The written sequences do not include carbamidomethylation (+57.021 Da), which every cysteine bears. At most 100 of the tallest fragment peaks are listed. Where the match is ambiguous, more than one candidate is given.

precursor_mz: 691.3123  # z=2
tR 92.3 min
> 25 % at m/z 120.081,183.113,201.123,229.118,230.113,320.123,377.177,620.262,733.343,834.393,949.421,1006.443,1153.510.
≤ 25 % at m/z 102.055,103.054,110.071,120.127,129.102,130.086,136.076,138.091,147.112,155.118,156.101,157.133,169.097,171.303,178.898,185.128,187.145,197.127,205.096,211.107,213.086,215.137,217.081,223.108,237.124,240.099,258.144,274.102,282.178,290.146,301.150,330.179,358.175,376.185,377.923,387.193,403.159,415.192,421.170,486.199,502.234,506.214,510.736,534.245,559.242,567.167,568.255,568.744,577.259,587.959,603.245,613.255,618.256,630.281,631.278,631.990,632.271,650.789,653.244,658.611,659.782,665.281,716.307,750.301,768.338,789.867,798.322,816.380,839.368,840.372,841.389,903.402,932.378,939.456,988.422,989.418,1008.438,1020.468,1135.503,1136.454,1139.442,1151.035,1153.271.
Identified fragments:
290.15 y2
377.18 y3
620.26 y5
733.34 y6
834.39 y7
949.42 y8
1006.44 y9
1153.51 y10
577.26 y10²⁺
229.12 b2
376.19 b3
816.38 y7-H2O
989.42 y9-NH3
1135.50 y10-H2O
568.26 y10-H2O²⁺
568.74 y10-NH3²⁺
211.11 b2-H2O
358.18 b3-H2O
415.19 b4-H2O
988.42 b9-NH3
102.06 a1
201.12 a2
187.15 int(TL-CO)
197.13 int(TL-H2O)
205.10 int(FG)
215.14 int(TL)
217.08 int(DT)
274.10 int(GDT)
320.12 int(FGD)
421.17 int(FGDT)
120.08 F immonium
Best match: EVFGDTLNESRD [almost certain, 99%]
Mods: none
Theoretical neutral mass: 1380.6157 Da
Precursor error: -4.1 ppm
Backbone bonds with an ion: 8 of 11
Measured neutral mass: 1380.610 Da
Residues whose order the peaks leave open: E1-V2, N8-E9, R11-D12

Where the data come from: The sample derives from Homo sapiens. Experimental condition: material: colorectal tissue, microdissected cells (FFPE); clinical group: normal mucosa. Method used for fragmentation: HCD.